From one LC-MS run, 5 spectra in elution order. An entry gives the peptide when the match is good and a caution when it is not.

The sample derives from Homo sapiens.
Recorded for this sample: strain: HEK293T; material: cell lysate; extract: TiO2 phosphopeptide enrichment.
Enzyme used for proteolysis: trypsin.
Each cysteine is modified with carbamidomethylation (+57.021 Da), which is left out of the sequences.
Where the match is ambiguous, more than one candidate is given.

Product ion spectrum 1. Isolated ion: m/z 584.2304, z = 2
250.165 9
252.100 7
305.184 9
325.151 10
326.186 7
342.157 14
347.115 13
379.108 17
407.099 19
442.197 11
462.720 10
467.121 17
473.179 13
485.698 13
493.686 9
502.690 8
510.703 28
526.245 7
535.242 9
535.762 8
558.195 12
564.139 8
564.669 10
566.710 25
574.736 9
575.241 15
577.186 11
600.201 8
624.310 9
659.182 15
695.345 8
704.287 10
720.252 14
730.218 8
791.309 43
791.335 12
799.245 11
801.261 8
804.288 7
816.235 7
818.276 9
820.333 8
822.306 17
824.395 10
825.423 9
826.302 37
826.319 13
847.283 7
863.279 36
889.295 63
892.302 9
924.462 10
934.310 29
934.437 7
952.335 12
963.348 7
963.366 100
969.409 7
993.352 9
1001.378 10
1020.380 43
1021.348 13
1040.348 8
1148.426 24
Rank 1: FGHYY[Phospho]DASK (fair) or FGHY[Phospho]YDASK (speculative)
The fragments leave the site open.
Annotated peaks, assuming the first:
305.184	y3+
826.302	y6+
963.366	y7+
1020.380	y8+
510.703	y8++
342.157	b3+
863.279	b6+
934.310	b7+
1021.348	b8+
473.179	y7-H2O++
993.352	a8+
535.242	p-H3PO4++

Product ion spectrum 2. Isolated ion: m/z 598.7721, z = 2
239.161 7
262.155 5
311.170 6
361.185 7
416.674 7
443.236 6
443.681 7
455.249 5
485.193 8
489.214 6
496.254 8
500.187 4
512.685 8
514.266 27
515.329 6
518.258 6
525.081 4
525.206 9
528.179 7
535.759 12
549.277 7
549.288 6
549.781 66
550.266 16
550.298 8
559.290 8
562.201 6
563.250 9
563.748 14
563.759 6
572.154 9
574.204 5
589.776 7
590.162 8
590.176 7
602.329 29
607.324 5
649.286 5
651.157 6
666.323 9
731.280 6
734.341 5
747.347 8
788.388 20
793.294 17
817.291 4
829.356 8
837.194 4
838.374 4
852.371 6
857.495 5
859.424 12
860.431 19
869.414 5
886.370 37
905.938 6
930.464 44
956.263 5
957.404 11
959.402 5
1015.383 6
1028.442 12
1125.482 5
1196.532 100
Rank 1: APAAGESLS[Phospho]GTR (tentative) or APAAGESLSGT[Phospho]R (speculative) or APAAGES[Phospho]LSGTR (speculative)
The fragments leave the site open.
Annotated peaks, assuming the first:
500.187	y4+
829.356	y7+
886.370	y8+
443.681	y8++
957.404	y9+
1028.442	y10+
1125.482	y11+
563.250	y11++
311.170	b4+
602.329	y6-H3PO4+
788.388	y8-H3PO4+
859.424	y9-H3PO4+
930.464	y10-H3PO4+
514.266	y11-H3PO4++
549.781	p-H3PO4++
1196.532	p+

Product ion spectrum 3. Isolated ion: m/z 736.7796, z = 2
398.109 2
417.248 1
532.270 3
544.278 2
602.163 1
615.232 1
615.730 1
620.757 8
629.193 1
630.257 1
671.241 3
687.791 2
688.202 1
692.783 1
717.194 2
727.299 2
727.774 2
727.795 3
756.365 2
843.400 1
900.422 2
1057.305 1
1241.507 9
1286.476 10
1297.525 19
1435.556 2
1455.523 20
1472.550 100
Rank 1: WGDY[Phospho]DSHDIER (good)
Annotated peaks:
417.248	y3+
532.270	y4+
756.365	y6+
615.232	y9++
1286.476	y10+
602.163	b4+
717.194	b5+
687.791	p-H3PO4++
727.774	p-H2O++
1472.550	p+
615.730	y9++ M+1

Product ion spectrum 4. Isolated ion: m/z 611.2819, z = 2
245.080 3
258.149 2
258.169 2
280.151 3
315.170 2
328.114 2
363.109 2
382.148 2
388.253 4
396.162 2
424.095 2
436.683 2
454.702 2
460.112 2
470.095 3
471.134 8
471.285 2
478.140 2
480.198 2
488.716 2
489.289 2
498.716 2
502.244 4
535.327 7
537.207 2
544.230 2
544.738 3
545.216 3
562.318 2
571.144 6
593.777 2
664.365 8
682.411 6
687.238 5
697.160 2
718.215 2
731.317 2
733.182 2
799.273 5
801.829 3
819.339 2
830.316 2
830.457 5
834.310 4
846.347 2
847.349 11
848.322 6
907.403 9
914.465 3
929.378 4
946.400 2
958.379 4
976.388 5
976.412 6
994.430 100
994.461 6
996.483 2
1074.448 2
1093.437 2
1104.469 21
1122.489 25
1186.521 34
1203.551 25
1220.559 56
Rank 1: VQSY[Phospho]EFLQK (firm)
Annotated peaks:
388.253	y3+
535.327	y4+
664.365	y5+
907.403	y6+
994.430	y7+
1122.489	y8+
315.170	b3+
687.238	b5+
834.310	b6+
258.149	y2-NH3+
976.412	y7-H2O+
488.716	y7-H2O++
1104.469	y8-H2O+
929.378	b7-H2O+
460.112	internal-SY[Phospho]E

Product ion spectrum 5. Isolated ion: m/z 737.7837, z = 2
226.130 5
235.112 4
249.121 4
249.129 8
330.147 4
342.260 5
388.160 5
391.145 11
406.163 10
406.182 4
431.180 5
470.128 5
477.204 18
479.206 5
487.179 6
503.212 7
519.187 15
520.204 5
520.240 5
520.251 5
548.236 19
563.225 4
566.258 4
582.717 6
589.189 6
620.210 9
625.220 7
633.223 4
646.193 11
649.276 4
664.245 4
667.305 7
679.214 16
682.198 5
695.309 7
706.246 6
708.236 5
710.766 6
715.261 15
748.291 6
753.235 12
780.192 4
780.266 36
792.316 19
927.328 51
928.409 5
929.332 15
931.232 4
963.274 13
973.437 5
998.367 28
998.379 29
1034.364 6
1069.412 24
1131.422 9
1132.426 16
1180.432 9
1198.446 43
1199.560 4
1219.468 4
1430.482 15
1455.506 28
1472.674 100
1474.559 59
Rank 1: FEEAAFTCEY[Phospho]K (firm)
Annotated peaks:
519.187	y3+
679.214	y4+
780.266	y5+
927.328	y6+
998.367	y7+
1069.412	y8+
1198.446	y9+
664.245	y10++
406.163	b3+
477.204	b4+
548.236	b5+
695.309	b6+
1180.432	y9-H2O+
249.121	a2+
520.240	a5+
1474.559	p+